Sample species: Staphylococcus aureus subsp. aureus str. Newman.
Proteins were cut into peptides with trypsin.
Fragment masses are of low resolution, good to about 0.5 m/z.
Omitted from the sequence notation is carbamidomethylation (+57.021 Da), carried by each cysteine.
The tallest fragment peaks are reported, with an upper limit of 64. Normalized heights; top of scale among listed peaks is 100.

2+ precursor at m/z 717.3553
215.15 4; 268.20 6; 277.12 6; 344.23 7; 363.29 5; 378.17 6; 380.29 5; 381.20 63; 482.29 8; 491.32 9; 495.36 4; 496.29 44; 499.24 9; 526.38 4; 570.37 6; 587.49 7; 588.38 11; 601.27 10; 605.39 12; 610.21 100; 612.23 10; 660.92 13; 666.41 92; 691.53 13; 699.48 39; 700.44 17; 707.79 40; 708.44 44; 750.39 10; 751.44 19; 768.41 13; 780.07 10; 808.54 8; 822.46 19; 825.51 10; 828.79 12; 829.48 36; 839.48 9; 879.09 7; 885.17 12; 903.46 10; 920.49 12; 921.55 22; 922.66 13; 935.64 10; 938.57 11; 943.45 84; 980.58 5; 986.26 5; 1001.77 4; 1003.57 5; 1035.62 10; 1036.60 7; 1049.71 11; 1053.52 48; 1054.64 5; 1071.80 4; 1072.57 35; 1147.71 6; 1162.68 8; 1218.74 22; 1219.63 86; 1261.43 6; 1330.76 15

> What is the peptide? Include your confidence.
- LTFENYGLDPEK[Label:13C(6)15N(2)] (high, 99%)

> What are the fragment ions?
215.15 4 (b2); 268.20 6 (n/a); 277.12 6 (n/a); 344.23 7 (b3-H2O); 363.29 5 (y3-H2O); 378.17 6 (n/a); 380.29 5 (n/a); 381.20 63 (y3); 482.29 8 (n/a); 491.32 9 (b4); 495.36 4 (n/a); 496.29 44 (y4); 499.24 9 (n/a); 526.38 4 (n/a); 570.37 6 (n/a); 587.49 7 (n/a); 588.38 11 (b5-NH3); 601.27 10 (n/a); 605.39 12 (b5); 610.21 100 (y10++); 612.23 10 (n/a); 660.92 13 (y11++); 666.41 92 (y6); 691.53 13 (n/a); 699.48 39 (n/a); 700.44 17 (n/a); 707.79 40 (n/a); 708.44 44 (precursor-H2O++); 750.39 10 (b6-H2O); 751.44 19 (b6-NH3); 768.41 13 (b6); 780.07 10 (n/a); 808.54 8 (b7-NH3); 822.46 19 (n/a); 825.51 10 (b7); 828.79 12 (n/a); 829.48 36 (y7); 839.48 9 (n/a); 879.09 7 (n/a); 885.17 12 (n/a); 903.46 10 (n/a); 920.49 12 (b8-H2O); 921.55 22 (b8-NH3); 922.66 13 (b8-NH3 13C); 935.64 10 (n/a); 938.57 11 (b8); 943.45 84 (y8); 980.58 5 (n/a); 986.26 5 (n/a); 1001.77 4 (n/a); 1003.57 5 (n/a); 1035.62 10 (b9-H2O); 1036.60 7 (n/a); 1049.71 11 (n/a); 1053.52 48 (b9); 1054.64 5 (n/a); 1071.80 4 (n/a); 1072.57 35 (y9); 1147.71 6 (n/a); 1162.68 8 (n/a); 1218.74 22 (n/a); 1219.63 86 (y10); 1261.43 6 (n/a); 1330.76 15 (n/a)

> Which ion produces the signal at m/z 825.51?
m/z 825.51 corresponds to b7, i.e. the first 7 residues (LTFENYG), charge 1+.

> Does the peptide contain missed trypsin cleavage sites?
Zero.

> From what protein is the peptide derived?
Transketolase (tkt, P66962), residues 272 to 283.